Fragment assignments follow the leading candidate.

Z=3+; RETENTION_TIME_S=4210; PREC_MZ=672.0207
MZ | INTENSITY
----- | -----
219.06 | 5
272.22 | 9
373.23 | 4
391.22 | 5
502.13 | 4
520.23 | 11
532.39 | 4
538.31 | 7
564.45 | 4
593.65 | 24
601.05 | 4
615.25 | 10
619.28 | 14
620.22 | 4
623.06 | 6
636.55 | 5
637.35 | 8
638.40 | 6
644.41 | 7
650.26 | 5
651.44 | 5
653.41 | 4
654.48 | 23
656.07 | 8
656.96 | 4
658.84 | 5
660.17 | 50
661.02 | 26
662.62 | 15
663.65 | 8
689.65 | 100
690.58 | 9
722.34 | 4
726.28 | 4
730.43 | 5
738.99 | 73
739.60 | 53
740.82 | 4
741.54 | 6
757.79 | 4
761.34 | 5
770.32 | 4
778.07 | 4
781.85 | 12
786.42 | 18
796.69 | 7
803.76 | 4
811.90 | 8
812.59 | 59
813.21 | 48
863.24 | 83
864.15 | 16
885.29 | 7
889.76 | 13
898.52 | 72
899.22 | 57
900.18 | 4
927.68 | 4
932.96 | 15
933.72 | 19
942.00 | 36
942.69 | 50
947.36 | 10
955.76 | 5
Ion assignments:
mz,ion
689.65,y12(2+)
738.99,y13(2+) +V
812.59,y14(2+) +F
863.24,y15(2+) +T
898.52,y16(2+) +A
942.00,y17(2+) +S
219.06,b2 +MS
391.22,b4 +AT
538.31,b5 +F
637.35,b6 +V
889.76,y16-18(2+)
932.96,y17-18(2+)
272.22,b3-18
373.23,b4-18
520.23,b5-18
619.28,b6-18
933.72,y7 or y17-17(2+)
620.22,b6-18+i
Interpretation: MSATFVGNTTAIQELFKR [90%]
Elemental formula: C89H144N24O27S
Error: +2.4 ppm
Share of listed intensity explained: 48%
Backbone bonds with an ion: 6 of 17
Measured neutral mass: 2013.040 Da
Residues whose order the peaks leave open: G7-R18

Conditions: Taxonomy: Magallana gigas. Sample details: material: gill mitochondria. Protease for the digest: trypsin. Acquired with CID fragmentation. Expect fragment mass errors of up to 0.5 m/z.